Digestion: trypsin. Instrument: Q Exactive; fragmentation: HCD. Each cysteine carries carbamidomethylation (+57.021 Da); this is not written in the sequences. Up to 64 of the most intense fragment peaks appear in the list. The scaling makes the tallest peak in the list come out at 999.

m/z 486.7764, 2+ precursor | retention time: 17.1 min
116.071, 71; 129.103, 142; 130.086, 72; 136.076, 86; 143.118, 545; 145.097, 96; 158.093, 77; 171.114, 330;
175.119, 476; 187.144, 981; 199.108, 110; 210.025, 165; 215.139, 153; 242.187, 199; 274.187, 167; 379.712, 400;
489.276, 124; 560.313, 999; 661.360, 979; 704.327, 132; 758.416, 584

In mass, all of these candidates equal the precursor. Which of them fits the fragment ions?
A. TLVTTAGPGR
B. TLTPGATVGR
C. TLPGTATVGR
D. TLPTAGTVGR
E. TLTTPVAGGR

Answer: D (TLPTAGTVGR).

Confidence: 0.99
Labelled peaks:
ion	m/z
y1-NH3	158.093
int. PT-CO	171.114
y1	175.119
a2	187.144
int. PT	199.108
b2	215.139
y8 2+	379.712
y5	489.276
y6	560.313
y7	661.360
y8	758.416